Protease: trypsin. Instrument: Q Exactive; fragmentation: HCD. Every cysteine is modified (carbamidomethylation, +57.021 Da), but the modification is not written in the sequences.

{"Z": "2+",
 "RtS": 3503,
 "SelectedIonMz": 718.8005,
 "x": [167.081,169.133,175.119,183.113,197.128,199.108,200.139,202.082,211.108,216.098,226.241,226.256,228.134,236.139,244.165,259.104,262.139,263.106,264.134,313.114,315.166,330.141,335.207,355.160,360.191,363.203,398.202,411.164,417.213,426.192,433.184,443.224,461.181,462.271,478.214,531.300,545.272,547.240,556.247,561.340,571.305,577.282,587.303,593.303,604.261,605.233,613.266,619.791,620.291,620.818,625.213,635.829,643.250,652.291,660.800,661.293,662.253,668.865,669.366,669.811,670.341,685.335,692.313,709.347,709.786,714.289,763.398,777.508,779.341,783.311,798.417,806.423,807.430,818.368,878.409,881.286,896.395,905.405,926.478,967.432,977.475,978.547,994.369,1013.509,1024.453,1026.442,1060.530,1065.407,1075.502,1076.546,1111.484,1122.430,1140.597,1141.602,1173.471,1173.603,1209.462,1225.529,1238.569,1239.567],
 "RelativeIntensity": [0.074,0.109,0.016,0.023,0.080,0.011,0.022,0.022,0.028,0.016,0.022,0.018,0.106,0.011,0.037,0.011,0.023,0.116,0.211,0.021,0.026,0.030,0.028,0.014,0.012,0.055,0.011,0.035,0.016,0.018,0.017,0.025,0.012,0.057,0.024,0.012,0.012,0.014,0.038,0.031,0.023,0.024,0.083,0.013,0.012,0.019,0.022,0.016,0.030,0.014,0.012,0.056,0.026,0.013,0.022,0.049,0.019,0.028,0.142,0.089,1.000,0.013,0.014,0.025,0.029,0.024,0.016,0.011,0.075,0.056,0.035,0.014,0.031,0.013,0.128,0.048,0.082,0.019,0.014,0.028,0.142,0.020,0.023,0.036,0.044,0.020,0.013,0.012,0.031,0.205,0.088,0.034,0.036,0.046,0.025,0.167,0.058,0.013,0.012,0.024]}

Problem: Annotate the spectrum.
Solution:
y2 +PK 244.165
y3 +S(+79.97) 411.164
y5 +TM 643.250
y6 +A 714.289
y7 +S(+79.97) 881.286
y8 +L 994.369
y9 +A 1065.407
y10 +G 1122.430
y11 +S 1209.462
y11(2+) 605.233
y12(2+) +N 662.253
b2 +IN 228.134
b3 +S 315.166
b5 +GA 443.224
y5-H3PO4 545.272
y7-H3PO4 783.311
y8-H3PO4 896.395
y9-H3PO4 967.432
y10-H3PO4 1024.453
y11-H3PO4 1111.484
y11-H3PO4(2+) 556.247
y12-H3PO4 1225.529
y12-H3PO4(2+) 613.266
b2-NH3 211.108
b4-NH3 355.160
a2 200.139
prec-H3PO4(2+) 669.811
prec-H2O(2+) 709.786
SGA internal 216.098
NSG internal 259.104
NSGA internal 330.141

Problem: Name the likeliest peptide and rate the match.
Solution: INSGALS(+79.97)ATMS(+79.97)PK [secure]

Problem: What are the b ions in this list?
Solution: b2, b3 and b5.

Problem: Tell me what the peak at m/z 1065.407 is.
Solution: mz=1065.407; ion=y9; description=the last 9 residues (ALSATMSPK), charge 1+

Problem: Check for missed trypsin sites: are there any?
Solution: No missed cleavages.